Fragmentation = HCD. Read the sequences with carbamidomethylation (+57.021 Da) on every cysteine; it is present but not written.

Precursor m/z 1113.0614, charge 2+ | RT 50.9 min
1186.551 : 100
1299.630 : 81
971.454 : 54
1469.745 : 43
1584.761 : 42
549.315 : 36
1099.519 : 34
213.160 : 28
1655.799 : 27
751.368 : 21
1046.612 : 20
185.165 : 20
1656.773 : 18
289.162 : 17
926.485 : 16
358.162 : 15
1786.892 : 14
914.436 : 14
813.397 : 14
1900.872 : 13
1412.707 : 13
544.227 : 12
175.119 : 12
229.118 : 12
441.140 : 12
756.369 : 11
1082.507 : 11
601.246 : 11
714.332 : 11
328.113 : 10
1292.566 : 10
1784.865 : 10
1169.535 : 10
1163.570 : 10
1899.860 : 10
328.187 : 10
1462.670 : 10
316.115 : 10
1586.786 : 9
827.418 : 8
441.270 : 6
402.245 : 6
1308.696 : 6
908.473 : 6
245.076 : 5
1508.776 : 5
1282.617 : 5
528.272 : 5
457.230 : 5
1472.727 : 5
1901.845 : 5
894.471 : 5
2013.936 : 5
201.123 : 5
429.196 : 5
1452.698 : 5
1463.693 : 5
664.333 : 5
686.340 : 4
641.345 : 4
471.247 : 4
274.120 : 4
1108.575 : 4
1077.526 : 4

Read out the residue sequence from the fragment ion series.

The neutral mass of the precursor (m/z 1113.0614, 2+) is 2224.108 Da.

y series, reading in from the C-terminus, initial value water plus a proton (19.018):
y1 175.119: +156.101 = R
y2 289.162: +114.043 = N
y3 402.245: +113.083 = L/I
y4 549.315: +147.070 = F
y5 664.333: +115.018 = D
y6 751.368: +87.035 = S
y7 914.436: +163.068 = Y
y8 971.454: +57.018 = G
y9 1099.519: +128.065 = Q
y10 1186.551: +87.032 = S
y11 1299.630: +113.079 = L/I
y12 1412.707: +113.077 = L/I
y13 1469.745: +57.038 = G
y14 1584.761: +115.016 = D
y15 1655.799: +71.038 = A
y17 1899.860: +244.061 = a gap that may be D + E (this step gives no order)
Between the last y ion and the whole peptide (MH+): 325.26 = unidentified residues

b ions read from the N-terminal end; the starting point is a proton (1.007):
b2 213.160: +212.153 = a gap that may be L/I + V (this step gives no order)
b4 441.270: +228.110 = a gap that may be D + L/I, or E + V, or M + P (this step gives no order)
b6 641.345: +200.075 = a gap that may be A + E (this step gives no order)
b7 756.369: +115.024 = D
b8 813.397: +57.028 = G
b9 926.485: +113.088 = L/I

From b 213.160, y 1899.860 and the neutral mass: 113.10 = L/I
From b 441.270, y 1899.860 and the neutral mass: 115.01 = D
From b 441.270, y 1655.799 and the neutral mass: 129.05 = E

Putting the steps together: [212.153 Da]LDEADGLLSQGYSDFLNR. This is not a full sequence. Any L could be I.

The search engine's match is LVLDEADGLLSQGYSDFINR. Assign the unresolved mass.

Gap 212.153 -> LV (212.152)
Calculated mass 2224.101 Da; observed 2224.108 Da.

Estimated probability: 99%
Fragment matches: 175.119 [y1]; 185.165 [a2]; 201.123 [LS internal]; 213.160 [b2]; 229.118 [LD internal]; 245.076 [DE internal]; 289.162 [y2]; 316.115 [DEA internal]; 328.187 [VLD internal]; 358.162 [LDE internal]; 402.245 [y3]; 429.196 [LDEA internal]; 441.270 [b4]; 457.230 [VLDE internal]; 549.315 [y4]; 641.345 [b6]; 664.333 [y5]; 751.368 [y6]; 756.369 [b7]; 813.397 [b8]; 908.473 [b9-H2O]; 914.436 [y7]; 926.485 [b9]; 971.454 [y8]; 1082.507 [y9-NH3]; 1099.519 [y9]; 1108.575 [b11-H2O]; 1169.535 [y10-NH3]; 1186.551 [y10]; 1282.617 [y11-NH3]; 1299.630 [y11]; 1412.707 [y12]; 1452.698 [y13-NH3]; 1469.745 [y13]; 1584.761 [y14]; 1655.799 [y15]; 1784.865 [y16]; 1899.860 [y17]; 1900.872 [y17 iso1]